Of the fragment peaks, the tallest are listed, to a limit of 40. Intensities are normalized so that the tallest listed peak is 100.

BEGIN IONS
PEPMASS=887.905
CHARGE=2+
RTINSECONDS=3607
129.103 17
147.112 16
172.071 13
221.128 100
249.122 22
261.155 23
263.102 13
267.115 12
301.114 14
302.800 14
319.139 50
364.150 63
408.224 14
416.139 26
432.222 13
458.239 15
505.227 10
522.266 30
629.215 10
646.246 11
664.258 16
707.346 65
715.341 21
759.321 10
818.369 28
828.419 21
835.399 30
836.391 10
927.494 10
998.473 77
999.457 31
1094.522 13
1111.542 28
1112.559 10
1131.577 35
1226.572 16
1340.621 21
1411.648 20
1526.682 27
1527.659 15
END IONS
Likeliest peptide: TFDANDLYQGQNFNK
Probability: 99%
Formula: C78H111N21O27
Theoretical neutral mass: 1773.7958 Da
Share of listed intensity explained: 71%
From protein: Rho guanine nucleotide exchange factor 7 (Arhgef7, Q9ES28)
Position in protein: 85-99
Measured neutral mass: 1773.795 Da
Termini: one end was not made by the enzyme
Peak identities: 129.103 y(1)-H2O; 147.112 y(1); 221.128 a(2); 249.122 b(2); 261.155 y(2); 263.102 internal FD; 301.114 internal DAN; 364.150 b(3); 408.224 y(3); 416.139 internal DAND; 522.266 y(4); 646.246 b(6)-H2O; 664.258 b(6); 707.346 y(6); 759.321 b(7)-H2O; 818.369 y(7)-NH3; 835.399 y(7); 998.473 y(8); 1094.522 y(9)-NH3; 1111.542 y(9); 1226.572 y(10); 1340.621 y(11); 1411.648 y(12); 1526.682 y(13)

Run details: Organism of origin: Mus musculus. Experimental condition: strain: NRAS-mutated mouse melanoma cells; material: cultured melanoma cells; medium: HAM F-12 with 10% fetal bovine serum; extract: anti-ARAF immunoprecipitation, on-bead tryptic digest. Protease: trypsin. The mass spectrometer used was Q Exactive HF-X, with HCD as the fragmentation method.